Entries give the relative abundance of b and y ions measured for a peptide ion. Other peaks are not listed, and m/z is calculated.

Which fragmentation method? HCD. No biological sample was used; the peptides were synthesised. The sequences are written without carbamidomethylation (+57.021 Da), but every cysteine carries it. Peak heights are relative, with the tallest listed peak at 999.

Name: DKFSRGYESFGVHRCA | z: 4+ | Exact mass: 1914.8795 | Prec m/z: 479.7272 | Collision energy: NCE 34
idx | MZ | RA | Annotation
:--- | :--- | :--- | :---
1 | 244.129 | 130 | b2
2 | 250.086 | 60 | y2
3 | 272.126 | 789 | y4^2+
4 | 321.661 | 130 | y5^2+
5 | 350.171 | 230 | y6^2+
6 | 391.198 | 70 | b3
7 | 406.187 | 310 | y3
8 | 423.706 | 120 | y7^2+
9 | 427.711 | 10 | b7^2+
10 | 467.222 | 140 | y8^2+
11 | 478.230 | 40 | b4
12 | 492.233 | 50 | b8^2+
13 | 509.237 | 260 | y13^3+
14 | 531.743 | 30 | y9^2+
15 | 535.749 | 110 | b9^2+
16 | 543.246 | 849 | y4
17 | 558.260 | 999 | y14^3+
18 | 600.958 | 20 | y15^3+
19 | 637.794 | 50 | b11^2+
20 | 642.314 | 110 | y5
21 | 699.336 | 360 | y6
22 | 763.352 | 20 | y13^2+
23 | 846.404 | 50 | y7
24 | 933.436 | 30 | y8
25 | 983.458 | 10 | b8

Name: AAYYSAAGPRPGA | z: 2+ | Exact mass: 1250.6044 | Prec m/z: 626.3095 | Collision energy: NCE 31
idx | MZ | RA | Annotation
:--- | :--- | :--- | :---
1 | 143.081 | 60 | b2
2 | 244.129 | 130 | y3
3 | 306.145 | 380 | b3
4 | 469.208 | 40 | b4
5 | 473.741 | 20 | y10^2+
6 | 497.283 | 220 | y5
7 | 554.305 | 649 | y6
8 | 556.240 | 60 | b5
9 | 625.342 | 559 | y7
10 | 627.277 | 40 | b6
11 | 696.379 | 480 | y8
12 | 783.411 | 999 | y9
13 | 946.474 | 529 | y10
14 | 1008.490 | 50 | b10
15 | 1109.537 | 130 | y11

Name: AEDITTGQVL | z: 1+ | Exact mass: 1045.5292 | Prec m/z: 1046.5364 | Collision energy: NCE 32
idx | MZ | RA | Annotation
:--- | :--- | :--- | :---
1 | 132.102 | 50 | y1
2 | 201.087 | 150 | b2
3 | 231.170 | 60 | y2
4 | 316.114 | 999 | b3
5 | 359.229 | 20 | y3
6 | 429.198 | 170 | b4
7 | 517.298 | 30 | y5
8 | 530.246 | 240 | b5
9 | 618.346 | 20 | y6
10 | 631.293 | 80 | b6
11 | 688.315 | 60 | b7
12 | 816.373 | 100 | b8
13 | 915.442 | 60 | b9

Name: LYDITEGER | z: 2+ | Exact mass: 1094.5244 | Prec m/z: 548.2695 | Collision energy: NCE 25
idx | MZ | RA | Annotation
:--- | :--- | :--- | :---
1 | 175.119 | 20 | y1
2 | 277.155 | 300 | b2
3 | 361.183 | 80 | y3
4 | 392.182 | 350 | b3
5 | 490.226 | 100 | y4
6 | 491.727 | 40 | y8^2+
7 | 505.266 | 30 | b4
8 | 591.273 | 440 | y5
9 | 606.313 | 10 | b5
10 | 704.357 | 200 | y6
11 | 819.384 | 999 | y7
12 | 982.448 | 170 | y8